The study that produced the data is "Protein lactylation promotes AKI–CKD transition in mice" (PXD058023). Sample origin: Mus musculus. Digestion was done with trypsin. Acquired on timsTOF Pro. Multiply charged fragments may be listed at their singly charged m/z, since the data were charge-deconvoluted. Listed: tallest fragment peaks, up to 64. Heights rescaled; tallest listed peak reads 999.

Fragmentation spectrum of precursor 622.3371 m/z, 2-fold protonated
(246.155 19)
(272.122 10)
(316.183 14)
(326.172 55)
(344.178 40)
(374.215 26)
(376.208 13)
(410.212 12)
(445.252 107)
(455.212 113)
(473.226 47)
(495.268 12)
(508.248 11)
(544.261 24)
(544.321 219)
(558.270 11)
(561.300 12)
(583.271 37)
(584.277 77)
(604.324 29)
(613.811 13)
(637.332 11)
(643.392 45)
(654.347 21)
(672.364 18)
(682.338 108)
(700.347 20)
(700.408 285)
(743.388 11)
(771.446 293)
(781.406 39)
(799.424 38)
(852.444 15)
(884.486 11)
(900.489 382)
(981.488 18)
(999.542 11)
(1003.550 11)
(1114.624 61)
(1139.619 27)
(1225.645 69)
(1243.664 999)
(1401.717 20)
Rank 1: EK(+86.04)EAGVVAQAR 0.90
Mods: hydroxyisobutyrylation on K2
Calculated monoisotopic mass: 1242.6568 Da
Explained intensity: 88%
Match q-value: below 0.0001
Organism: Mus musculus
Stretches of unproven order: A10-R11
Ion assignments:
246.155	y2
316.183	a2
326.172	b2-H2O
344.178	b2
374.215	y3
445.252	y4
455.212	b3-H2O
473.226	b3
544.261	b4
544.321	y5
583.271	b5-H2O
613.811	prec-NH3^2
643.392	y6
682.338	b6-H2O
700.347	b6
700.408	y7
771.446	y8
781.406	b7-H2O
799.424	b7
852.444	b8-H2O
900.489	y9
981.488	b9-NH3
1114.624	y10
1243.664	prec